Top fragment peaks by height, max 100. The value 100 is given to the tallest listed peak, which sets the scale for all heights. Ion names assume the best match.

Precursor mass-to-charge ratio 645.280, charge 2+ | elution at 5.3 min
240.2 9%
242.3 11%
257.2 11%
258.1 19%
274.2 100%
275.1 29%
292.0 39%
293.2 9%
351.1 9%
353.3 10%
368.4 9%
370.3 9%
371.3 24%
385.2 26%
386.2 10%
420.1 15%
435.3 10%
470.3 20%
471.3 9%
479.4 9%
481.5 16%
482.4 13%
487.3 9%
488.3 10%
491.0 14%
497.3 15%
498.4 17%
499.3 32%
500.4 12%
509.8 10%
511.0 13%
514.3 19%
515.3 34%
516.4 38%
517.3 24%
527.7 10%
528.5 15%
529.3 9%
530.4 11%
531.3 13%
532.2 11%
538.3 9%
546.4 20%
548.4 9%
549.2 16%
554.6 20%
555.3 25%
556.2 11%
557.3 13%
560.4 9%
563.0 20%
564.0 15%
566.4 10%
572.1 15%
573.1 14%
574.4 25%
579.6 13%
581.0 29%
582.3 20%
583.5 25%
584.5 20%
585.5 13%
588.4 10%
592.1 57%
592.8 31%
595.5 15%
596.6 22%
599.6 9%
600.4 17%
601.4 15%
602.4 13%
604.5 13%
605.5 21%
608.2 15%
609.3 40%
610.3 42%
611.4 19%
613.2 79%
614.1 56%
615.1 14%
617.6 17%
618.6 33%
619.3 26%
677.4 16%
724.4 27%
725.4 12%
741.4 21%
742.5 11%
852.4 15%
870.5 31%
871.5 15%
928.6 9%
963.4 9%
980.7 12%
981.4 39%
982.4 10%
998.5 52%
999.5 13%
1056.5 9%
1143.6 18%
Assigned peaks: y(4) 499.3, y(6) 613.2, y(7) 741.4, y(7)(2+) 371.3, y(8) 870.5, y(9) 998.5, b(5) 677.4, b(9) 1056.5, b(10) 1143.6, y(5)-H2O 538.3, y(7)-NH3 724.4, y(8)-H2O 852.4, y(9)-NH3 981.4, b(2)-H2O 274.2, b(4)-H2O 531.3, y(4) isotope 500.4, y(7)-NH3 isotope 725.4, y(7) isotope 742.5, y(8) isotope 871.5, y(9)-NH3 isotope 982.4, y(9) isotope 999.5
Peptide call: YQQEQGGHQSQ
How sure: 0.99
Alternatives: none close
PTMs: none; Elemental formula: C52H76N18O21; Calculated monoisotopic mass: 1288.5432 Da; Matched intensity: 28%; Bond coverage: 7 of 10; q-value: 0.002; Termini: one end was not made by the enzyme

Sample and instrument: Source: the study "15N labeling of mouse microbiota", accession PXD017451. The study follows the in vivo turnover of gut microbiota proteins in mice by feeding a 15N-labelled diet and collecting stool over 10 time points. Heavy-labelled samples were mixed 1:1 with an unlabelled day 0 reference and analysed by metaproteomics with protein stable isotope probing. Sample details: organism: Mus musculus gut microbiota; material: stool; treatment: 15N-labelled diet; mixture: labelled sample plus unlabelled day 0 reference. The peptides come from proteins digested with trypsin. Fragment spectra were generated by CID and measured on LTQ Orbitrap Elite. Expect fragment mass errors of up to 0.5 m/z.